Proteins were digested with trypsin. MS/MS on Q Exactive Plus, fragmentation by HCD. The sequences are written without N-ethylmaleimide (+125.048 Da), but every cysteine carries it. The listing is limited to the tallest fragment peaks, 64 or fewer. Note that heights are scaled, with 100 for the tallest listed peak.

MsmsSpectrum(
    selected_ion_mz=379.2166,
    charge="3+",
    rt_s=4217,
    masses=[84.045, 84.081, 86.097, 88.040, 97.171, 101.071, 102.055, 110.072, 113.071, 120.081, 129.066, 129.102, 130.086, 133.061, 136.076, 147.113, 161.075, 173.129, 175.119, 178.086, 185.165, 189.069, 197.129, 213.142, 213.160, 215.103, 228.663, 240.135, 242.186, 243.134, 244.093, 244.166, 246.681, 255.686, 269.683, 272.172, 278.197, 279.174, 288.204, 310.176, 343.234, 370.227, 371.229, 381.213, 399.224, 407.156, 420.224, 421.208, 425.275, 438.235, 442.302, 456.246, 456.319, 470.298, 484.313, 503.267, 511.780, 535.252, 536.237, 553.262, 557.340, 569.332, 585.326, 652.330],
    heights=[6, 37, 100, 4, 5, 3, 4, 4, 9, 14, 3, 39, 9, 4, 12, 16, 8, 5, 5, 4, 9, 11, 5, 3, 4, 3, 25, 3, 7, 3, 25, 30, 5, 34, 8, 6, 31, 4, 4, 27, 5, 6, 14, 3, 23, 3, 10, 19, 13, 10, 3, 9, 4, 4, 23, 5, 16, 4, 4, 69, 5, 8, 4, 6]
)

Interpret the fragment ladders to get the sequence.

A neutral mass of 1134.628 Da follows from the precursor at m/z 379.2166 with charge 3+.

y ladder from the C-terminus, baseline water + proton = 19.018:
y1 147.113: +128.095 = K
y2 310.176: +163.063 = Y
y3 438.235: +128.059 = Q
y4 553.262: +115.027 = D
y5 652.330: +99.068 = V
End of the y ladder to MH+: 483.31 = an unread stretch

b series, N-terminal residue first, counted from a proton (1.007):
b2 242.186: +241.179 = tentatively K + L/I, order unknown
b3 371.229: +129.043 = E
b4 484.313: +113.084 = L/I

These singly charged ions give only part of the sequence: <gap 241.179>ELVDQYK. Mass does not tell L from I, so L stands for either.

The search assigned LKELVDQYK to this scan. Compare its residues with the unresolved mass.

LK accounts for the 241.179 gap (calc. 241.179).
Calculated mass 1134.628 Da; observed 1134.628 Da.

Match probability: 99%
Fragment assignments: y1 147.11, y2 310.18, y3 438.24, y4 553.26, y5 652.33, y8^2 511.78, b2 242.19, b3 371.23, b4 484.31, y1-H2O 129.10, y1-NH3 130.09, y3-H2O 420.22, y3-NH3 421.21, y4-H2O 535.25, y4-NH3 536.24, y8-NH3^2 503.27, a3 343.23, a4 456.32, internal LV-CO 185.17, internal LV 213.16, internal VD 215.10, internal EL 243.13, internal DQ 244.09, internal DQY 407.16, internal LVDQ 456.25, internal KELV 470.30, imm. E-H2O 84.05, imm. K-NH3 84.08, imm. L/I 86.10, imm. D 88.04, imm. Q 101.07, imm. E 102.06, imm. Y 136.08